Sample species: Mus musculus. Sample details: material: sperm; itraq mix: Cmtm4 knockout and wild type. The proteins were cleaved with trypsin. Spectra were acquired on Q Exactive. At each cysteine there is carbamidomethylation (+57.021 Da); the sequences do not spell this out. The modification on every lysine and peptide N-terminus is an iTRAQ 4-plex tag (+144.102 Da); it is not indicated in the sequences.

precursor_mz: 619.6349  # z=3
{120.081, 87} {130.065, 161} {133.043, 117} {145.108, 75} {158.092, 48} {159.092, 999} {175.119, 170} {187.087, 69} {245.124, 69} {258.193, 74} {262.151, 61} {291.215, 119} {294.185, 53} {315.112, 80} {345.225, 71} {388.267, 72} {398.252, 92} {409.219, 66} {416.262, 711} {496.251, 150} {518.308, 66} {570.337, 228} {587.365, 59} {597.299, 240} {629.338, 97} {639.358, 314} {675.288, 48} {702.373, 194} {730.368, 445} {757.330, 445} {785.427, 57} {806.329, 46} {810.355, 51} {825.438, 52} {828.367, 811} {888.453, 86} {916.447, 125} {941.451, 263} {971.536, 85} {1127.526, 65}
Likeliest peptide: LSAPGCWLACTSFSR [99%]
Modified residues: only the fixed ones | Formula: C78[13C]3H125N22[15N]O23S2 | Calculated monoisotopic mass: 1855.8831 Da | Precursor error: -0.1 ppm | Share of listed intensity explained: 83% | Backbone bonds with an ion: 13 of 14 | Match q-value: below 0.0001 | Protein's organism: Mus musculus | Measured neutral mass: 1855.883 Da
Peak annotations:
| m/z | ion |
|---|---|
| 120.081 | imm F |
| 133.043 | imm C(cam) |
| 145.108 | whole tag |
| 158.092 | y1-NH3 |
| 159.092 | imm W |
| 175.119 | y1 |
| 245.124 | y2-NH3 |
| 258.193 | b1 |
| 262.151 | y2 |
| 315.112 | int PGC |
| 345.225 | b2 |
| 388.267 | a3 |
| 398.252 | b3-H2O |
| 409.219 | y3 |
| 416.262 | b3 |
| 496.251 | y4 |
| 570.337 | b5 |
| 597.299 | y5 |
| 702.373 | a6 |
| 730.368 | b6 |
| 757.330 | y6 |
| 810.355 | y7-H2O |
| 828.367 | y7 |
| 888.453 | a7 |
| 916.447 | b7 |
| 941.451 | y8 |
| 1127.526 | y9 |